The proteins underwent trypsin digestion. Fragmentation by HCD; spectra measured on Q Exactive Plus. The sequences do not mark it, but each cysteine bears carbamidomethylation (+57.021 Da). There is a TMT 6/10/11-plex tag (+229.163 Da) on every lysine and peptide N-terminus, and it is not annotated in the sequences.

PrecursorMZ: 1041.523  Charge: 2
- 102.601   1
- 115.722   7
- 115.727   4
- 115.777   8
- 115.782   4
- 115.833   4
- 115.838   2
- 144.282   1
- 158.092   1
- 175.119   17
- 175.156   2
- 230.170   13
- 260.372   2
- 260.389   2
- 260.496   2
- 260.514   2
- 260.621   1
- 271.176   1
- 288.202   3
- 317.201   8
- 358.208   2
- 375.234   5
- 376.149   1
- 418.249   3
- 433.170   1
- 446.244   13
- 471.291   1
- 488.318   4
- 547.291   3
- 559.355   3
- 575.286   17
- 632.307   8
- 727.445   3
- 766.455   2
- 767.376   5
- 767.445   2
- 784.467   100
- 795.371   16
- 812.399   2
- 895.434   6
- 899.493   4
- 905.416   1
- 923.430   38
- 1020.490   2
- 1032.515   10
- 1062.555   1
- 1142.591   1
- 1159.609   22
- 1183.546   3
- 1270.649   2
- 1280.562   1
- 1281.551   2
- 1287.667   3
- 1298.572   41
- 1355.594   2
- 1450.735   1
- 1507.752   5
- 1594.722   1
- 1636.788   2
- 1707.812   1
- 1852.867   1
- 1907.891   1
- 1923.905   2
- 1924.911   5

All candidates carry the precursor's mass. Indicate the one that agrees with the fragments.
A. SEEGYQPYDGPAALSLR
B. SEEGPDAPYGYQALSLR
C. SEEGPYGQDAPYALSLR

Answer: A

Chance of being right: 99%
Interpreted peaks: y8 784.47, b9 1298.57, b6 923.43, y11 1159.61, y1 175.12, b3 575.29, b5 795.37, tag ion 230.17, b2 446.24, parent-H2O^2+ 1032.52, b1 317.20, b4 632.31, a6 895.43, y3 375.23, a5 767.38, y14 1507.75, y4 488.32, y9 899.49, a3 547.29, b8 1183.55, y5 559.36, a2 418.25, y12 1287.67, y2 288.20, y7 727.45, b10 1355.59, y12-NH3 1270.65, y8-NH3 767.45, y15 1636.79, y3-NH3 358.21, b7 1020.49, y8-H2O 766.46, b9-NH3 1281.55, y1-NH3 158.09, b6-H2O 905.42, y13 1450.74, y2-NH3 271.18, b9-H2O 1280.56, y4-NH3 471.29, y11-NH3 1142.59, internal-PYDG 433.17, y10 1062.56, b14 1707.81, internal-PYD 376.15, b13 1594.72